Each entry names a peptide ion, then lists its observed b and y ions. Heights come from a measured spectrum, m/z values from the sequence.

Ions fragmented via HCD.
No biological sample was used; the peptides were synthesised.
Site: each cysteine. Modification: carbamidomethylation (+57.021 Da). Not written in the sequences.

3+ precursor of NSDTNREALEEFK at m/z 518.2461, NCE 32
(1130.507 0.020) [b10]
(888.381 0.040) [b8]
(865.430 0.070) [y7]
(736.388 0.160) [y6]
(719.844 0.850) [y12++]
(676.328 0.840) [y11++]
(665.350 0.360) [y5]
(618.815 1.000) [y10++]
(568.291 0.330) [y9++]
(552.266 0.470) [y4]
(511.269 0.080) [y8++]
(423.224 0.200) [y3]
(333.179 0.070) [y5++]
(317.109 0.030) [b3]
(294.181 0.970) [y2]
(202.082 0.240) [b2]
(147.113 0.500) [y1]

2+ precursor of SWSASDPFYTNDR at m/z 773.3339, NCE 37
(1272.549 0.120) [y11]
(1185.517 0.040) [y10]
(1114.480 0.070) [y9]
(1027.448 0.030) [y8]
(912.421 1.000) [y7]
(815.368 0.060) [y6]
(668.300 0.090) [y5]
(505.237 0.100) [y4]
(456.714 0.020) [y7++]
(408.188 0.030) [y6++]
(404.189 0.030) [y3]
(361.151 0.050) [b3]
(290.146 0.020) [y2]
(274.119 0.240) [b2]
(175.119 0.220) [y1]

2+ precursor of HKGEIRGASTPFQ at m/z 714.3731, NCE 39
(1290.680 0.280) [y12]
(1281.670 0.030) [b12]
(1162.585 0.870) [y11]
(1105.564 0.050) [y10]
(1037.549 0.110) [b10]
(976.521 0.260) [y9]
(936.501 0.030) [b9]
(863.437 0.030) [y8]
(849.469 0.040) [b8]
(778.432 0.030) [b7]
(721.410 0.050) [b6]
(707.336 0.010) [y7]
(641.339 0.040) [b12++]
(579.277 0.050) [y5]
(567.804 0.070) [b11++]
(565.309 0.040) [b5]
(519.278 0.120) [b10++]
(492.245 0.070) [y4]
(468.754 0.050) [b9++]
(452.225 0.090) [b4]
(425.238 0.020) [b8++]
(391.198 0.440) [y3]
(323.183 0.020) [b3]
(294.145 0.480) [y2]
(266.161 0.410) [b2]
(147.076 1.000) [y1]

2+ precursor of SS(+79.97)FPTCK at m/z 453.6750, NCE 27
(652.312 0.090) [y5]
(505.244 1.000) [y4]
(408.191 0.090) [y3]
(326.660 0.020) [y5++]
(307.143 0.090) [y2]
(255.038 0.050) [b2]
(253.126 0.150) [y4++]
(147.113 0.040) [y1]

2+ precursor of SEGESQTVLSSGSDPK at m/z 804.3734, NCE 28
(1391.665 0.120) [y14]
(1364.581 0.060) [b14]
(1334.643 0.020) [y13]
(1205.601 0.400) [y12]
(1118.569 0.180) [y11]
(1018.469 0.020) [b10]
(990.510 0.580) [y10]
(931.437 0.050) [b9]
(889.463 0.400) [y9]
(818.353 0.070) [b8]
(790.394 0.900) [y8]
(719.284 0.080) [b7]
(696.336 0.030) [y14++]
(677.310 0.700) [y7]
(618.237 0.070) [b6]
(590.278 0.270) [y6]
(503.246 0.150) [y5]
(490.178 0.070) [b5]
(446.225 0.030) [y4]
(403.146 0.200) [b4]
(359.193 0.040) [y3]
(274.103 0.340) [b3]
(244.166 1.000) [y2]
(217.082 0.360) [b2]
(147.113 0.040) [y1]